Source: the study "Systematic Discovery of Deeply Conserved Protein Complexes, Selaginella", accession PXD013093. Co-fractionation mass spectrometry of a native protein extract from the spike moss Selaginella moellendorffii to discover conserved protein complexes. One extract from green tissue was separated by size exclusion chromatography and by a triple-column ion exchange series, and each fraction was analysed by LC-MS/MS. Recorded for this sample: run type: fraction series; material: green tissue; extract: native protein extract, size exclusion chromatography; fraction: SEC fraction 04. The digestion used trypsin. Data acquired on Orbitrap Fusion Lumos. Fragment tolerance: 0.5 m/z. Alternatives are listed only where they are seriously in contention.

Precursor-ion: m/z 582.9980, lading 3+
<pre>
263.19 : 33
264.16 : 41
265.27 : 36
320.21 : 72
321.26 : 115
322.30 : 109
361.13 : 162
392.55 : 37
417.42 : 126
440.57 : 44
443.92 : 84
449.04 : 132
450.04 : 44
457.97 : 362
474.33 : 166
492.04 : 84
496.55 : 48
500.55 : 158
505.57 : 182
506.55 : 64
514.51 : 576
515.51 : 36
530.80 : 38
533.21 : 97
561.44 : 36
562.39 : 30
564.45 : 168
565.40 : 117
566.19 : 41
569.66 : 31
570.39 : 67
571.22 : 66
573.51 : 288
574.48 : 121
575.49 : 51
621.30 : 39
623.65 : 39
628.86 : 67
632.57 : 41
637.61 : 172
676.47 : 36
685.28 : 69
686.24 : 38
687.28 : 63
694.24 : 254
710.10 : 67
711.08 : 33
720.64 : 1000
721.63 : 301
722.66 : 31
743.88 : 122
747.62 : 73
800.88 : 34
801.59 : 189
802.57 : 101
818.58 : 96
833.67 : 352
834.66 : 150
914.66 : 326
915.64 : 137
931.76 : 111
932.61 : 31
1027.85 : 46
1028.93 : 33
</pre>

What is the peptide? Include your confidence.
LHAYTTNLLFVLVDK [0.99]

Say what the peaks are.
y6+ (720.64), b9++ (514.51), b8++ (457.97), y7+ (833.67), b8+ (914.66), y6+ M+1 (721.63), y5+ (573.51), b12++ (694.24), b7+ (801.59), b9-H2O++ (505.57), b11++ (637.61), y4+ (474.33), y6++ or y3+ (361.13), y7+ M+1 (834.66), b8+ M+1 (915.64), b8-H2O++ (449.04), y7++ (417.42), b13++ (743.88), y5+ M+1 (574.48), b7+ M+1 (802.57), b9+ (1027.85), b9+ M+1 (1028.93)

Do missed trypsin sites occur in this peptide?
It has none.

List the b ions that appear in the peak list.
b7, b8, b9, b11, b12 and b13.